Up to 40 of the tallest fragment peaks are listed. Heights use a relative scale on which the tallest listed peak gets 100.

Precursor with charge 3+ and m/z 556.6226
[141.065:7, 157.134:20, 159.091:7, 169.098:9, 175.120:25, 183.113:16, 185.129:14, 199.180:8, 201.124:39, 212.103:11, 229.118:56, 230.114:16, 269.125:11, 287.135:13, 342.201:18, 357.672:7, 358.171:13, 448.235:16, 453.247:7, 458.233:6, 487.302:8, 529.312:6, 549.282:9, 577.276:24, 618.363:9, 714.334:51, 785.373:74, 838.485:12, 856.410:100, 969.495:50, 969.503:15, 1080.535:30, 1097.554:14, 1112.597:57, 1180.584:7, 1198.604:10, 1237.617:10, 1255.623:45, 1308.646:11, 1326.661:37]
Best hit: LDLAGTQLAAHEAAMR
Reliability: 0.99
Alternatives: n/a
Modifications: none
Formula: C70H118N22O23S
Theoretical neutral mass: 1666.8461 Da
Mass error: -0.1 ppm
Matched intensity: 81%
Bonds covered: 12 of 15
From protein: Valine--tRNA ligase (valS, A0ABY3Z8G7)
Protein positions: 765-780
Identified fragments:
y8: 856.41
y7: 785.37
b2: 229.12
y6: 714.33
y9: 969.50
y12: 1255.62
a2: 201.12
y13: 1326.66
y10-17: 1080.54
y1: 175.12
y5: 577.28
int(LA-28): 157.13
b3: 342.20
y4: 448.24
int(TQ): 230.11
y10: 1097.55
int(LA): 185.13
int(AGTQ): 358.17
int(GTQ): 287.14
y13-18: 1308.65
int(GTQ-18): 269.13
int(TQ-18): 212.10
y12-18: 1237.62
y11: 1198.60
y10^2: 549.28
y11-18: 1180.58
y6^2: 357.67

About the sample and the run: The sample derives from Streptomyces rimosus subsp. rimosus. Conditions of this sample: material: cells. Digested with trypsin. Acquisition was done on Q Exactive HF. The software merged each recognised isotope cluster into one peak at charge 1.